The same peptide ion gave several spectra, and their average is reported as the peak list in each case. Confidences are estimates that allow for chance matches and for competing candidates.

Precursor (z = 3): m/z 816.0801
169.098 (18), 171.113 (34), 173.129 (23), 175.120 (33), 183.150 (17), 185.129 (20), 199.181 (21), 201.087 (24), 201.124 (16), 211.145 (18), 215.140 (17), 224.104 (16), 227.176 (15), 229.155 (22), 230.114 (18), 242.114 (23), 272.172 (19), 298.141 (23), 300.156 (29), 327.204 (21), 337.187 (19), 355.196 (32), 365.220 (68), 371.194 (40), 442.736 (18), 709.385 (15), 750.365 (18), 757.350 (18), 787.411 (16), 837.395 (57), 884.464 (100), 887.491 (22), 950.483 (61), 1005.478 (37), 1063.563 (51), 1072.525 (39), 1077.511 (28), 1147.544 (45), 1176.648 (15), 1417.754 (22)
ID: ILGALYGQALGDAMGMPSELWPR
Reliability: 90%
Chemical formula: C110H172N28O31S2
Bonds covered: 6 of 22
Order not shown by the fragments: G3-M14, G15-M16, S18-W21
Fragment matches:
169.098 18 none
171.113 34 none
173.129 23 none
175.120 33 y1
183.150 17 none
185.129 20 none
199.181 21 a2
201.087 24 none
201.124 16 none
211.145 18 none
215.140 17 none
224.104 16 none
227.176 15 b2
229.155 22 none
230.114 18 none
242.114 23 none
272.172 19 y2
298.141 23 none
300.156 29 none
327.204 21 none
337.187 19 none
355.196 32 none
365.220 68 none
371.194 40 none
442.736 18 y7^2
709.385 15 none
750.365 18 none
757.350 18 none
787.411 16 y6
837.395 57 none
884.464 100 y7
887.491 22 none
950.483 61 none
1005.478 37 none
1063.563 51 none
1072.525 39 y9
1077.511 28 none
1147.544 45 none
1176.648 15 none
1417.754 22 none

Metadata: The sample was prepared from Escherichia coli. Peptide fragmentation: HCD.